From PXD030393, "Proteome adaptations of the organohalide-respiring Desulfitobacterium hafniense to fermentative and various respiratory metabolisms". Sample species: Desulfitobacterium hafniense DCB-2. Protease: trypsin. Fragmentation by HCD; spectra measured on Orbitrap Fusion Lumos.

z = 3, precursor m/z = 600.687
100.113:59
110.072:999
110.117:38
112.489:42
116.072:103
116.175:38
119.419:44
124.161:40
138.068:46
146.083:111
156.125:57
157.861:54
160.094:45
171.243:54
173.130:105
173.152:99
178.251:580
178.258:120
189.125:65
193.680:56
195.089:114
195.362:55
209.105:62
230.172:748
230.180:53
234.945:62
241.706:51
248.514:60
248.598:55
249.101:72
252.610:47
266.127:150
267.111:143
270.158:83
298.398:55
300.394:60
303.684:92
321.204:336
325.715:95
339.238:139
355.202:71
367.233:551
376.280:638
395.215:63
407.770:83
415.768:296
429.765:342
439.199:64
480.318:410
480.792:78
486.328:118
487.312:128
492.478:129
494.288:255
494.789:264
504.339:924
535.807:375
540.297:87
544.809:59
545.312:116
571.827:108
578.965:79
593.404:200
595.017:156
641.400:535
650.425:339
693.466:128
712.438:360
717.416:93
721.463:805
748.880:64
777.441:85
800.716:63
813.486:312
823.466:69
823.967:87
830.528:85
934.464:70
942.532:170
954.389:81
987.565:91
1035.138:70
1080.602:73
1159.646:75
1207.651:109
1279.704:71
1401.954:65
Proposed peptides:
- [TMT6plex]-HLIGAHETAHQK[TMT6plex] | 99%
PTMs: a TMT 6/10/11-plex tag on the N-terminus and a TMT 6/10/11-plex tag on K12; Molecular formula: C74[13C]8H132N22[15N]2O21; Theoretical neutral mass: 1799.0208 Da; Bond coverage: 11 of 11; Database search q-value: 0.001; Protein match: Uncharacterized protein (Dhaf_0015, B8FXX9)
Matched peaks: immonium H = 110.072, y2 = 504.339, b5 = 721.463, whole tag = 230.172, y1 = 376.280, b1 = 367.233, y3 = 641.400, b2 = 480.318, b8-H2O 2+ = 535.807, y4 = 712.438, b6 2+ = 429.765, b4 = 650.425, y3 2+ = 321.204, y5 = 813.486, b7 2+ isotope = 494.789, b7 2+ = 494.288, b3 = 593.404, y6 = 942.532, precursor-NH3 3+ = 595.017, int(HQ) = 266.127, int(HE) = 267.111, a1 = 339.238, a5 = 693.466, y2-NH3 = 487.312, y2-H2O = 486.328, y9 = 1207.651, b4 2+ = 325.715, y11 2+ = 717.416, b7 = 987.565, y7 2+ = 540.297, b9 = 1159.646, int(HE-H2O) = 249.101, int(AHET) = 439.199, int(AH) = 209.105, b8 2+ = 544.809